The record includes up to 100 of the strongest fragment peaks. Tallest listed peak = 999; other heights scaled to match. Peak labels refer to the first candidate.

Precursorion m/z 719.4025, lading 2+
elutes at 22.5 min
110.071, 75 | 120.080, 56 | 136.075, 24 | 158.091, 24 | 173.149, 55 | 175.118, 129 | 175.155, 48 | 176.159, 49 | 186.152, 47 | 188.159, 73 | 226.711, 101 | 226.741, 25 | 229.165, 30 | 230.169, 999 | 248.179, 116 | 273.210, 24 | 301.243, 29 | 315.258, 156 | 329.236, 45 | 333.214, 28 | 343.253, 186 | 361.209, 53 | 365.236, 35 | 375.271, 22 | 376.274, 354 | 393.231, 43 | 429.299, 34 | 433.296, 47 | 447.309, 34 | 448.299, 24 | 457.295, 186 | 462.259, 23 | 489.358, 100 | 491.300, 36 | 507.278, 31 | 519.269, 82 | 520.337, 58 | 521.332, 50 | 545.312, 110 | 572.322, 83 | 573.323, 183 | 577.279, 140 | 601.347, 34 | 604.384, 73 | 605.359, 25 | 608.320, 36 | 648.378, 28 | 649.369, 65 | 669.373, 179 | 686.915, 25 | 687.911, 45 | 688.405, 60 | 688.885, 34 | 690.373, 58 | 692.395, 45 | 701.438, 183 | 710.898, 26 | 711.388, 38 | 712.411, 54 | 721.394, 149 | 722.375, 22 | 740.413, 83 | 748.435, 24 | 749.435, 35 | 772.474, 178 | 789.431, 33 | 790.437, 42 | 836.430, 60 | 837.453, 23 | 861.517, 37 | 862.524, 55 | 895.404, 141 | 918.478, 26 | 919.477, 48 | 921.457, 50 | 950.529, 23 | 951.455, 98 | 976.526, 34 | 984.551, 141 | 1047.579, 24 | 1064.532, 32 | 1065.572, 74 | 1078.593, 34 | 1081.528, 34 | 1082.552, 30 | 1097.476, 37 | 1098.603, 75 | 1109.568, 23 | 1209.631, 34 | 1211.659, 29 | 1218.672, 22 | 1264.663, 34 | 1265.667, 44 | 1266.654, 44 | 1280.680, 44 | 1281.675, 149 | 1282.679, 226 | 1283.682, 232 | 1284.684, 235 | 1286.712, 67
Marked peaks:
whole tag 230.17
y1+ 376.27
b3+ 577.28
y4+ 649.37
b4+ 690.37
y3+ 520.34
b1+ 361.21
y6+ 861.52
y7+ 976.53
b5+ 789.43
a1+ 333.21
prec-NH3++ 710.90
b6+ 918.48
y5+ 748.44
b2+ 462.26
Top candidate: [TMT6plex]-MTDLVEGSK[TMT6plex], highly likely
Calculated monoisotopic mass: 1436.7951 Da | Matched intensity: 25% | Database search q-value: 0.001 | Measured neutral mass: 1436.790 Da | Residues whose order the peaks leave open: G7-S8

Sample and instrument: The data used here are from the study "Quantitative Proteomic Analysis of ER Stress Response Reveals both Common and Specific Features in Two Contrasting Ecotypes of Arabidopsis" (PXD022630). Sample source (organism): Arabidopsis thaliana. Conditions of this sample: material: whole seedlings. enzyme=trypsin. Setup: Q Exactive, HCD.